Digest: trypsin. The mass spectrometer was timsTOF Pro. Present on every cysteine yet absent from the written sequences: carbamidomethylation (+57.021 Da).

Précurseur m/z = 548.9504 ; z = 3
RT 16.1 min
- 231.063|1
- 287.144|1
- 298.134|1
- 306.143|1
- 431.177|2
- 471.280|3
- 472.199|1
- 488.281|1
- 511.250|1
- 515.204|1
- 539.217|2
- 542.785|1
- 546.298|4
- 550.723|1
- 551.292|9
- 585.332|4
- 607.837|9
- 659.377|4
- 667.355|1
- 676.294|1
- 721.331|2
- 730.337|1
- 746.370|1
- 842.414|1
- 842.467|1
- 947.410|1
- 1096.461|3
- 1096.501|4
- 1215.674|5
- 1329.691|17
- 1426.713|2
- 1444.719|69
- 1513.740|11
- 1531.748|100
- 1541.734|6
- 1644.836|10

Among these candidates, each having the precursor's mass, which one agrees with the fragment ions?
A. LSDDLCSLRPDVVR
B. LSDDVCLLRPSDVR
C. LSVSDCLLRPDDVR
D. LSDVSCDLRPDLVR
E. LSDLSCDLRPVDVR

It is A, LSDDLCSLRPDVVR. How many b and y ions does each candidate match? 9 for A, 5 for B, 2 for C, 3 for D and 6 for E.

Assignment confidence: 0.99
Identified fragments: b4+ = 431.177 | y8++ = 471.280 | y4+ = 488.281 | y9-NH3++ = 542.785 | y9++ = 551.292 | y5+ = 585.332 | y10++ = 607.837 | y11+ = 1329.691 | y12-H2O+ = 1426.713 | y12+ = 1444.719 | y13-H2O+ = 1513.740 | y13+ = 1531.748 | precursor+ = 1644.836